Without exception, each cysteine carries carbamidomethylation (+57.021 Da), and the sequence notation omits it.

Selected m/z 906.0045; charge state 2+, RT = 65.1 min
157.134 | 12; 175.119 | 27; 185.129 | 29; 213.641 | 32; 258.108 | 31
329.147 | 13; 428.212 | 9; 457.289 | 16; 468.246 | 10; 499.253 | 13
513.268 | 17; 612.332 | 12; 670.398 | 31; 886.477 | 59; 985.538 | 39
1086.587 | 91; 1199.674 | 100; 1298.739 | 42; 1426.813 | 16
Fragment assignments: [(175.119, "y1 +R"), (457.289, "y4 +PGK"), (670.398, "y6 +VN"), (886.477, "y8 +TD"), (985.538, "y9 +V"), (1086.587, "y10 +T"), (1199.674, "y11 +L"), (1298.739, "y12 +V"), (1426.813, "y14 +GA"), (185.129, "b2 +LA"), (513.268, "b6"), (612.332, "b7 +V"), (157.134, "a2"), (258.108, "AEG internal"), (329.147, "DVN internal")]
Likeliest peptide: LAAEGAVLTVTDVNPGKR, high, 99%
Modifications: none; Chemical formula: C78H135N23O26; Explained intensity: 89%; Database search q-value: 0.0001; Precursor neutral mass: 1809.994 Da; Order not shown by the fragments: L1-A2, A3-E4, G5-A6, T11-D12, V13-N14, P15-K17

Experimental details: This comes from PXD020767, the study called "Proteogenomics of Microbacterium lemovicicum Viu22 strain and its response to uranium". The sample comes from Microbacterium sp. LEw-1055. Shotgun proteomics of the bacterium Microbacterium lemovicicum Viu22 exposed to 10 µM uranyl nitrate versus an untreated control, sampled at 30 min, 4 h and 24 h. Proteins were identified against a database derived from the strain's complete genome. The peptides result from digestion with trypsin. Spectrometer: Q Exactive HF.